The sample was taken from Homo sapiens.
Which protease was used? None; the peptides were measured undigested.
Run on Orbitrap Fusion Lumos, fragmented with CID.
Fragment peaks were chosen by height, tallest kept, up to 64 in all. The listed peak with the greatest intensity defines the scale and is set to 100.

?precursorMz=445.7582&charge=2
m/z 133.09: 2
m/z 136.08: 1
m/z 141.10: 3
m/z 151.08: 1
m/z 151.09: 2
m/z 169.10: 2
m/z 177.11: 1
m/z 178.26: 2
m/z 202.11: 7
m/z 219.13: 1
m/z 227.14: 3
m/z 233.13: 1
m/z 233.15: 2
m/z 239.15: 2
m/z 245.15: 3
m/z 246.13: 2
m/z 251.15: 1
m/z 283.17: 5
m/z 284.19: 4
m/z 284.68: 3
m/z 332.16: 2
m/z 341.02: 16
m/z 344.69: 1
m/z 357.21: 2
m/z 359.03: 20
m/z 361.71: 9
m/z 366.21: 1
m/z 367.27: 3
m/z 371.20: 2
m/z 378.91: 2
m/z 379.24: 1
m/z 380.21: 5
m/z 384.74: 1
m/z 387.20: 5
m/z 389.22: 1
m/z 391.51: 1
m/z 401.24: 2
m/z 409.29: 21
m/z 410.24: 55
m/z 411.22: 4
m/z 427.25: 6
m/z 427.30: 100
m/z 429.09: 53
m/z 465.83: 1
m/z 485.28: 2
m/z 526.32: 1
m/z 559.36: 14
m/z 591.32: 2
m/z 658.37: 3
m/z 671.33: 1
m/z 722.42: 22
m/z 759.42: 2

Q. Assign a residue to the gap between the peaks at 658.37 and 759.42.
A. The gap is 101.05, which matches threonine (T), residue mass 101.05.

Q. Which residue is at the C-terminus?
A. Leucine or isoleucine, symbol L/I.

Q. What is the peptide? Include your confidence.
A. APYGRITL, 99%

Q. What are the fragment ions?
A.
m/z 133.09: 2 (unassigned)
m/z 136.08: 1 (imm Y)
m/z 141.10: 3 (a2)
m/z 151.08: 1 (unassigned)
m/z 151.09: 2 (b2-H2O)
m/z 169.10: 2 (b2)
m/z 177.11: 1 (unassigned)
m/z 178.26: 2 (unassigned)
m/z 202.11: 7 (unassigned)
m/z 219.13: 1 (unassigned)
m/z 227.14: 3 (unassigned)
m/z 233.13: 1 (unassigned)
m/z 233.15: 2 (y2)
m/z 239.15: 2 (unassigned)
m/z 245.15: 3 (unassigned)
m/z 246.13: 2 (unassigned)
m/z 251.15: 1 (unassigned)
m/z 283.17: 5 (unassigned)
m/z 284.19: 4 (unassigned)
m/z 284.68: 3 (unassigned)
m/z 332.16: 2 (b3)
m/z 341.02: 16 (unassigned)
m/z 344.69: 1 (unassigned)
m/z 357.21: 2 (unassigned)
m/z 359.03: 20 (unassigned)
m/z 361.71: 9 (y6++)
m/z 366.21: 1 (unassigned)
m/z 367.27: 3 (unassigned)
m/z 371.20: 2 (b7-H2O++)
m/z 378.91: 2 (unassigned)
m/z 379.24: 1 (unassigned)
m/z 380.21: 5 (b7++)
m/z 384.74: 1 (unassigned)
m/z 387.20: 5 (unassigned)
m/z 389.22: 1 (unassigned)
m/z 391.51: 1 (unassigned)
m/z 401.24: 2 (y7-H2O++)
m/z 409.29: 21 (unassigned)
m/z 410.24: 55 (y7++)
m/z 411.22: 4 (unassigned)
m/z 427.25: 6 (unassigned)
m/z 427.30: 100 (unassigned)
m/z 429.09: 53 (unassigned)
m/z 465.83: 1 (unassigned)
m/z 485.28: 2 (unassigned)
m/z 526.32: 1 (unassigned)
m/z 559.36: 14 (y5)
m/z 591.32: 2 (unassigned)
m/z 658.37: 3 (b6)
m/z 671.33: 1 (unassigned)
m/z 722.42: 22 (y6)
m/z 759.42: 2 (b7)

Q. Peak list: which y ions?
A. y2, y5, y6 and y7.

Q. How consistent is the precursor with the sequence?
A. m/z (calc) = 445.7584; error = -0.3 ppm.

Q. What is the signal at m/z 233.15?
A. At m/z 233.15: y2, corresponding to the last 2 residues (TL), charge 1+.